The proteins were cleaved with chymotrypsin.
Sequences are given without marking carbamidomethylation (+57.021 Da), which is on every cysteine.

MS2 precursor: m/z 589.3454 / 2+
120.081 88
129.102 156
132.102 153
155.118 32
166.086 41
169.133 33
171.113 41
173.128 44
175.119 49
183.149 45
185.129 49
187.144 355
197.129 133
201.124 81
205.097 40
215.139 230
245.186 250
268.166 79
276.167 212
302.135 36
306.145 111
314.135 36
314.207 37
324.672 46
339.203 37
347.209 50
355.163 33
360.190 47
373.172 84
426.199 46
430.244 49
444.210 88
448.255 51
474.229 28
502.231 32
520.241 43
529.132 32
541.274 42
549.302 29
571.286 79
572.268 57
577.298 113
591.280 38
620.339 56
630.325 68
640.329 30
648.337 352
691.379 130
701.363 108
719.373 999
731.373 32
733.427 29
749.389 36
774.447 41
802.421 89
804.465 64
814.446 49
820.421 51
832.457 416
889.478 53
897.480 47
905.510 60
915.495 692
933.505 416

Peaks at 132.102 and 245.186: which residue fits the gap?
Difference 113.084, in line with leucine or isoleucine (L/I) (residue mass 113.084).

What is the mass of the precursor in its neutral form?
Using (m/z − 1.00728) × 2, the mass is 1176.676 Da.

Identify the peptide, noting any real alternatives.
1. KFATEAAITIL - firm

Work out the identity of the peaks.
F immonium: 120.081
y1: 132.102
int. AI: 185.129
int. IT-CO: 187.144
int. IT-H2O: 197.129
int. IT: 215.139
y2: 245.186
b2: 276.167
int. ATE: 302.135
b6^2: 324.672
b3: 347.209
b7^2: 360.190
int. ATEA: 373.172
b4-H2O: 430.244
b4: 448.255
a5: 549.302
b5: 577.298
a6: 620.339
b6-H2O: 630.325
b6: 648.337
a7: 691.379
b7-H2O: 701.363
b7: 719.373
a8: 804.465
b8-H2O: 814.446
b8: 832.457
a9: 905.510
b9-H2O: 915.495
b9: 933.505

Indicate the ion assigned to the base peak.
Peak m/z 719.373 -> b7: the first 7 residues (KFATEAA), charge 1+.

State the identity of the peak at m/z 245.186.
m/z 245.186 is due to y2, that is, the last 2 residues (IL), charge 1+.

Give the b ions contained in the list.
b2, b3, b4, b5, b6, b7, b8 and b9.

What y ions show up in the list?
y1 and y2.